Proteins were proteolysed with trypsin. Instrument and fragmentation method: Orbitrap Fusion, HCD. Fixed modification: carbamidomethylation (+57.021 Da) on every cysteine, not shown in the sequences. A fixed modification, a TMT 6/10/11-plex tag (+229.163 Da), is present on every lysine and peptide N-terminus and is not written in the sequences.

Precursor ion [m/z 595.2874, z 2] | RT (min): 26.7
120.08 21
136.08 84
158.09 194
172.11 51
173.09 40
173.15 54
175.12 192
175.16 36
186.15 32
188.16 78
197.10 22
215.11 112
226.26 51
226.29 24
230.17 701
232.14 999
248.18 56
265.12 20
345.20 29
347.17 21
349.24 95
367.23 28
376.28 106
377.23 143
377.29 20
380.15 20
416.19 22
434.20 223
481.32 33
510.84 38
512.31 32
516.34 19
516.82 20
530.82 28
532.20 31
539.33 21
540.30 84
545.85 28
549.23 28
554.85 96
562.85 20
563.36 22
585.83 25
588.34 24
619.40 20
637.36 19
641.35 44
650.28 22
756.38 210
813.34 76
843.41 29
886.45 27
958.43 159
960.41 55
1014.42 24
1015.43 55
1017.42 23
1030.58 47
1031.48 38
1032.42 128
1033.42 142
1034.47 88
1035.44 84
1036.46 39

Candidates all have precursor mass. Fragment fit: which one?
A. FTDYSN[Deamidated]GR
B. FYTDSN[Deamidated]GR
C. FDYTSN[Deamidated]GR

B, namely FYTDSN[Deamidated]GR. The b and y ion matches total 9 for A, 12 for B and 9 for C.

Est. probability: 99%
Peak labels: F immonium 120.08; Y immonium 136.08; y1-NH3 158.09; y1 175.12; y2-NH3 215.11; cleaved tag 230.17; y2 232.14; int. YT 265.12; y3 347.17; a1 349.24; int. YTD 380.15; y4-H2O 416.19; y4 434.20; a2 512.31; y5-NH3 532.20; b2 540.30; y5 549.23; b3 641.35; y6 650.28; b4 756.38; y7 813.34; b5 843.41; b6 958.43